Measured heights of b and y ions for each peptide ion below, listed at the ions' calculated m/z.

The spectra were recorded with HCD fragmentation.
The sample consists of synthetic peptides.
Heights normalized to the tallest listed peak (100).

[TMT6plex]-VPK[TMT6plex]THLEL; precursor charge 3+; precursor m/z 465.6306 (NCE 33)
132.102=2.0 y1
261.145=2.0 y2
329.239=7.0 b1
392.278=8.0 b3^2
442.802=46.0 b4^2
511.332=100.0 b5^2
533.827=2.0 y7^2
567.874=11.0 b6^2
632.395=4.0 b7^2

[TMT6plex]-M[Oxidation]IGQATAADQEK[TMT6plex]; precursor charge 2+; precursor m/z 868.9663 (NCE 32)
376.276=54.0 y1
377.206=42.0 b1
490.290=19.0 b2
505.318=16.0 y2
547.311=9.0 b3
633.377=100.0 y3
675.370=14.0 b4
680.867=1.0 y11^2
746.407=13.0 b5
748.404=22.0 y4
819.441=27.0 y5
847.455=11.0 b6
890.478=33.0 y6
918.492=7.0 b7
989.529=5.0 b8
991.526=30.0 y7
1062.563=26.0 y8
1104.556=23.0 b9
1190.621=7.0 y9
1232.614=3.0 b10
1247.643=35.0 y10
1360.727=24.0 y11

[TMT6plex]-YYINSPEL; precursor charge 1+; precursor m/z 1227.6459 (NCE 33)
261.145=2.0 y2
358.197=19.0 y3
393.234=82.0 b1
445.229=4.0 y4
556.297=100.0 b2
669.381=48.0 b3
783.424=45.0 b4
870.456=27.0 b5
1096.551=1.0 b7

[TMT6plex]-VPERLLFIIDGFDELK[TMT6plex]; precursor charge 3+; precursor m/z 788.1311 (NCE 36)
329.239=37.0 b1
356.221=7.0 b4^2
376.276=87.0 y1
412.763=3.0 b5^2
469.305=4.0 b6^2
489.360=27.0 y2
542.839=19.0 b7^2
555.334=5.0 b3
599.381=23.0 b8^2
618.402=35.0 y3
655.924=18.0 b9^2
713.437=100.0 b10^2
733.429=34.0 y4
741.948=13.0 b11^2
815.482=9.0 b12^2
824.519=3.0 b5
872.995=30.0 b13^2
880.498=9.0 y5
904.530=5.0 y13^2
937.519=84.0 y6
994.059=8.0 b15^2
1017.577=51.0 y15^2
1052.546=30.0 y7
1084.672=7.0 b7
1165.630=16.0 y8
1197.756=8.0 b8
1425.867=8.0 b10

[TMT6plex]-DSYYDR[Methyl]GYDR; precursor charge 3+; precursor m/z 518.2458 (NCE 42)
175.119=100.0 y1
290.146=8.0 y2
340.677=52.0 y5^2
345.197=27.0 b1
398.191=3.0 y6^2
432.229=45.0 b2
453.209=7.0 y3
479.723=3.0 y7^2
510.231=49.0 y4
522.253=3.0 b6^2
550.764=5.0 b7^2
561.254=4.0 y8^2
595.292=40.0 b3
604.770=32.0 y9^2
632.296=5.0 b8^2
689.809=16.0 b9^2
758.356=8.0 b4
873.383=17.0 b5

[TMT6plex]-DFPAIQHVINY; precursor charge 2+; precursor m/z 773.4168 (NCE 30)
296.124=4.0 y2
345.197=4.0 b1
409.208=1.0 y3
492.266=5.0 b2
519.782=100.0 b7^2
569.316=86.0 b8^2
625.858=34.0 b9^2
645.336=4.0 y5
660.355=12.0 b4
682.880=19.0 b10^2
901.498=37.0 b6
1038.557=4.0 b7
1137.625=2.0 b8

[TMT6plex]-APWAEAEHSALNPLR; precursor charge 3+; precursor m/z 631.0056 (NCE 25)
175.119=52.0 y1
301.207=15.0 b1
385.256=16.0 y3
454.259=82.0 y8^2
499.299=19.0 y4
518.780=13.0 y9^2
554.299=33.0 y10^2
561.282=85.0 b8^2
584.339=9.0 b3
604.799=63.0 b9^2
612.383=27.0 y5
618.820=5.0 y11^2
640.317=21.0 b10^2
654.339=4.0 y12^2
655.377=19.0 b4
683.420=43.0 y6
696.859=25.0 b11^2
753.881=39.0 b12^2
770.452=100.0 y7
784.419=38.0 b5
795.905=16.0 y14^2
802.407=7.0 b13^2
855.456=19.0 b6
858.949=22.0 b14^2
907.511=33.0 y8
984.499=68.0 b7
1036.553=9.0 y9
1107.591=6.0 y10

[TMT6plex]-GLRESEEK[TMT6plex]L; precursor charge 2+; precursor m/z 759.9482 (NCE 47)
287.192=100.0 b1
400.276=65.6 b2
489.360=47.3 y2
556.377=41.9 b3
618.402=23.7 y3
685.419=15.1 b4
747.445=7.5 y4
772.451=8.6 b5
834.477=18.3 y5
901.494=43.0 b6
963.520=10.8 y6
1030.537=46.2 b7